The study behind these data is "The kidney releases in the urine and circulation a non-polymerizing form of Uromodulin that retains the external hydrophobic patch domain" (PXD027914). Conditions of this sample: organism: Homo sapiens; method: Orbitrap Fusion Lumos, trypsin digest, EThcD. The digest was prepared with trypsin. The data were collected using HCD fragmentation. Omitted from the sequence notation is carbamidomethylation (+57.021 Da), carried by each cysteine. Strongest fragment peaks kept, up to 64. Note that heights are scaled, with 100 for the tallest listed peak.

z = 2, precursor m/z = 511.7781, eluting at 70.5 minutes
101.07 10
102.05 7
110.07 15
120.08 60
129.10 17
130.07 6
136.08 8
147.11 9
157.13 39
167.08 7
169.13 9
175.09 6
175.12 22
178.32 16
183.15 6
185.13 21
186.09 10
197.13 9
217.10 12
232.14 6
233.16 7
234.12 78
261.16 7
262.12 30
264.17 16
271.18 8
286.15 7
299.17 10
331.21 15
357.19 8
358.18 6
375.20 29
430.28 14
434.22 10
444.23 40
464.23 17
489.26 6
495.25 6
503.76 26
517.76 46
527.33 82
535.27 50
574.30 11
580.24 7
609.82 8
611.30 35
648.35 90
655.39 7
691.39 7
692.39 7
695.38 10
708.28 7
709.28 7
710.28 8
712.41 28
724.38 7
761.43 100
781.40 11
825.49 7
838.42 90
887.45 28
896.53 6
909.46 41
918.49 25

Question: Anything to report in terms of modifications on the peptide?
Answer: Modifications to report: none.

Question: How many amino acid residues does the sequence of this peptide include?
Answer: 8 residues long.

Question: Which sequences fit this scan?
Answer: NFLLTMQR (probable)

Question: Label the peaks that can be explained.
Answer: 101.07 -> imm. Q | 120.08 -> imm. F | 175.12 -> y1 | 234.12 -> a2 | 262.12 -> b2 | 286.15 -> y2-NH3 | 357.19 -> b3-H2O | 358.18 -> b3-NH3 | 375.20 -> b3 | 434.22 -> y3 | 535.27 -> y4 | 648.35 -> y5 | 761.43 -> y6
Looks chimeric with: LAGGLFGTMR (2+, m/z 511.78): 185.13 -> b2 | 299.17 -> b4 | 464.23 -> y4 | 611.30 -> y5 | 724.38 -> y6 | 781.40 -> y7 | 838.42 -> y8 | 909.46 -> y9